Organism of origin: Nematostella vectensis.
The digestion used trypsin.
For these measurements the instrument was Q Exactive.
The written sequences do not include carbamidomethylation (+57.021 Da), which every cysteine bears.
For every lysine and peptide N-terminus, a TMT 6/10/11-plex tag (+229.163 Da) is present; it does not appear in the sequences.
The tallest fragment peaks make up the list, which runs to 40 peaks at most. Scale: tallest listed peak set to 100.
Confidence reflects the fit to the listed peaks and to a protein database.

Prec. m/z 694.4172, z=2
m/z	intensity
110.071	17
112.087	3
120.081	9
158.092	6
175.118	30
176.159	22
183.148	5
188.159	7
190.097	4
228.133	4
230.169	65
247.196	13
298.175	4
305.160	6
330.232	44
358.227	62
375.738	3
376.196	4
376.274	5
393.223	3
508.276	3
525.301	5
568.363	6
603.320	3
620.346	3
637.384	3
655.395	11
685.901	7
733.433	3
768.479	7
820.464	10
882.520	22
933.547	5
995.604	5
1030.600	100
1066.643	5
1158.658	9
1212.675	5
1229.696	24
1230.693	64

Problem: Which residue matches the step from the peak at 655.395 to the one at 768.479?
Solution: Taking the difference yields 113.084, in agreement with leucine or isoleucine (L/I), residue mass 113.084.

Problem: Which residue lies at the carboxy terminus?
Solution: Residue: arginine (R).

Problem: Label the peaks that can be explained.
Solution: y9 1030.600, cleaved tag 230.169, b1 358.227, a1 330.232, y1 175.118, b6 882.520, b4 655.395, y7 820.464, imm F 120.081, b5 768.479, precursor-NH3^2 685.901, y2-NH3 305.160, y1-NH3 158.092, b3 568.363, y8 933.547, b7 995.604, b8 1066.643, internal-PLSIN 525.301, internal-IN 228.133, y3-NH3 376.196, internal-PLS 298.175, y3 393.223, imm R-NH3 112.087, b4-H2O 637.384, y5 620.346, y6 733.433, y5-NH3 603.320

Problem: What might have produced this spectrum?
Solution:
* QPLSINIAFR (confidence 99%)